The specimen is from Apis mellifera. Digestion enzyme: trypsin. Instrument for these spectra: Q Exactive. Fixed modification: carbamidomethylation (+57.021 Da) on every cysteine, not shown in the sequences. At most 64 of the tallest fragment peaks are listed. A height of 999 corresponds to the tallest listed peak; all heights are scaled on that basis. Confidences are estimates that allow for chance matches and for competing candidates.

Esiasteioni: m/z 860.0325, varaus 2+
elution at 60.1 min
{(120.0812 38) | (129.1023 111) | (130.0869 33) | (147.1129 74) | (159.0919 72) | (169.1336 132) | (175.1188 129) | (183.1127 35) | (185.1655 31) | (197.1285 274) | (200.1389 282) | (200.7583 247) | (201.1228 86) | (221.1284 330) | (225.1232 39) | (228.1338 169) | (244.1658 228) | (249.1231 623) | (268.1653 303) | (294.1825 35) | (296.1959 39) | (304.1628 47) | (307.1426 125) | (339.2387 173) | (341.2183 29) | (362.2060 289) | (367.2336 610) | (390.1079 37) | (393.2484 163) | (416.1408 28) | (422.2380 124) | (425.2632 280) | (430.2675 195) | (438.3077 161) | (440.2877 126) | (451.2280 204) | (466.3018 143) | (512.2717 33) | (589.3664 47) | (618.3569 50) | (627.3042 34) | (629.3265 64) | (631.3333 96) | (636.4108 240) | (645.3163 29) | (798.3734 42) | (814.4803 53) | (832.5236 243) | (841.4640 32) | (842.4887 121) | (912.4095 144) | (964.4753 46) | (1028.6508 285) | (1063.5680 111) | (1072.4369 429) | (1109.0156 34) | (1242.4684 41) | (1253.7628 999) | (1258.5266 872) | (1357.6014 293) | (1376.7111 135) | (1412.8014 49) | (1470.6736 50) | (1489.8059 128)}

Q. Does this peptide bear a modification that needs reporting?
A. No, nothing to report.

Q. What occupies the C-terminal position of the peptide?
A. Lysine, i.e. K.

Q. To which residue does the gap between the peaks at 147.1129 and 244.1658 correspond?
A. The spacing of 97.0529 matches proline (P), whose residue mass is 97.0528.

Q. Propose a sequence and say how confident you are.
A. VPVAVPQPVPVPVPVPK
Match probability: 99%

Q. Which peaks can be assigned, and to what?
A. 147.11 [y1+]; 244.17 [y2+]; 440.29 [y4+]; 636.41 [y6+]; 832.52 [y8+]; 1028.65 [y10+]; 1253.76 [y12+]; 197.13 [b2+]; 296.20 [b3+]; 367.23 [b4+]; 466.30 [b5+]; 129.10 [y1-H2O+]; 130.09 [y1-NH3+]; 169.13 [a2+]; 339.24 [a4+]; 438.31 [a5+]; 268.17 [internal PVA]; 294.18 [internal PVP]; 393.25 [internal PVPV]; 422.24 [internal VPQP]; 618.36 [internal PQPVPV]

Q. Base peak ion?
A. Identity of m/z 1253.7628: y12+ - the last 12 residues (PQPVPVPVPVPK), charge 1+.

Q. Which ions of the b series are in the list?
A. b2, b3, b4 and b5.

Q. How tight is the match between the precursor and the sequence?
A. By calculation the m/z is 860.0320, which means an error of +0.6 ppm.